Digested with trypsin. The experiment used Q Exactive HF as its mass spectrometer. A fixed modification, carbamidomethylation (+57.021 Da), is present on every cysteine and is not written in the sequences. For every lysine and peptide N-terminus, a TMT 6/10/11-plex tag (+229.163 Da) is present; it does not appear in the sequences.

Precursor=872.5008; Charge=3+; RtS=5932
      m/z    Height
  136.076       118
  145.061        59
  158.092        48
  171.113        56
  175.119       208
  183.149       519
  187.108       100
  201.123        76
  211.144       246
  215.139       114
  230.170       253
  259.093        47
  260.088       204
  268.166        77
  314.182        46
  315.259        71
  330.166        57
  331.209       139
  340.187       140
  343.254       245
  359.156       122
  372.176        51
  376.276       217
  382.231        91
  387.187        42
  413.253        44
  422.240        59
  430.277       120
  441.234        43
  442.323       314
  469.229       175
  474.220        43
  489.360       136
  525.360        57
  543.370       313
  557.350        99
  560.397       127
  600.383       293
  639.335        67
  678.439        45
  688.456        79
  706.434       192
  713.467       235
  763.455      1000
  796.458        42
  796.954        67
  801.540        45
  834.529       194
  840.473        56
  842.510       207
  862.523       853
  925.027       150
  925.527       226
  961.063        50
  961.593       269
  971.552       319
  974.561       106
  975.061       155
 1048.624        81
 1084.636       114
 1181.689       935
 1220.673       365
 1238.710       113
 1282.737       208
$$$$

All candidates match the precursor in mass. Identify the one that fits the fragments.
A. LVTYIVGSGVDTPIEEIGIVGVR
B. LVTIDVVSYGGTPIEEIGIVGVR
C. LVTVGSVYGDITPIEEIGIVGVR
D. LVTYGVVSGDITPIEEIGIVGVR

Answer: D (LVTYGVVSGDITPIEEIGIVGVR).

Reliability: confident
Fragment assignments: 136.08 (imm. Y); 145.06 (int SG); 158.09 (y1-NH3); 171.11 (int IG); 175.12 (y1); 183.15 (int PI-CO); 187.11 (int VS); 201.12 (int VT); 211.14 (int PI); 215.14 (int IT); 230.17 (tag ion); 259.09 (int EE); 260.09 (int SGD); 314.18 (y3-NH3); 315.26 (a1); 330.17 (int DIT); 331.21 (y3); 340.19 (int PIE); 343.25 (b1); 359.16 (int VSGD); 372.18 (int IEE); 387.19 (int GDIT); 413.25 (y4-NH3); 430.28 (y4); 441.23 (int TPIE); 442.32 (b2); 469.23 (int PIEE); 525.36 (b3-H2O); 543.37 (b3); 600.38 (y6); 639.34 (int PIEEIG); 678.44 (a4); 706.43 (b4); 713.47 (y7); 763.46 (b5); 834.53 (a6); 842.51 (y8); 862.52 (b6); 961.59 (b7); 971.55 (y9); 1048.62 (b8); 1084.64 (y10); 1181.69 (y11); 1220.67 (b10); 1282.74 (y12)